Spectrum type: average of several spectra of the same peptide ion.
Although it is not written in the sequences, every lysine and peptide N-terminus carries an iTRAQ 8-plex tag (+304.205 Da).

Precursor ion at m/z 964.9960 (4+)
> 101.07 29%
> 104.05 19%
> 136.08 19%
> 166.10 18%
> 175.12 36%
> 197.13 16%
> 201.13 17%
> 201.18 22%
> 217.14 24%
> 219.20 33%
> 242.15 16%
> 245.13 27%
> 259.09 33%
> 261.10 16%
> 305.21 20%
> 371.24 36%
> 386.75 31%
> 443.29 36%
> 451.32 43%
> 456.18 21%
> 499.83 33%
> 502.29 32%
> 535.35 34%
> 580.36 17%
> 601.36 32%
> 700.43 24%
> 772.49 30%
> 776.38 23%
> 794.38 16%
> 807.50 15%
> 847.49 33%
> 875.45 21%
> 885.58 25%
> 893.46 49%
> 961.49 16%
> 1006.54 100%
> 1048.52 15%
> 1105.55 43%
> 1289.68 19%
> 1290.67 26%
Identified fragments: 175.12 = y1 +R; 371.24 = y3 +PV; 502.29 = y4 +M; 601.36 = y5 +V; 700.43 = y6 +V; 847.49 = y7 +F; 1290.67 = y11; 794.38 = b5; 893.46 = b6 +V; 1006.54 = b7 +I; 776.38 = b5-H2O; 875.45 = b6-H2O; 197.13 = int PV; 201.13 = int SL; 217.14 = int PF-CO; 242.15 = int LQ; 245.13 = int PF; 101.07 = imm Q; 104.05 = imm M; 305.21 = intact tag
Possible peptides:
1. EDGTSVIPFFTSLEALQQAVEDEQAFVVMPVR - probable
Modifications: only the fixed ones
Formula: C166[13C]7H270N41[15N]O55S
Matched intensity: 53%
Bond coverage: 10 of 31

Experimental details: The specimen is from Escherichia coli. Fragmentation = HCD.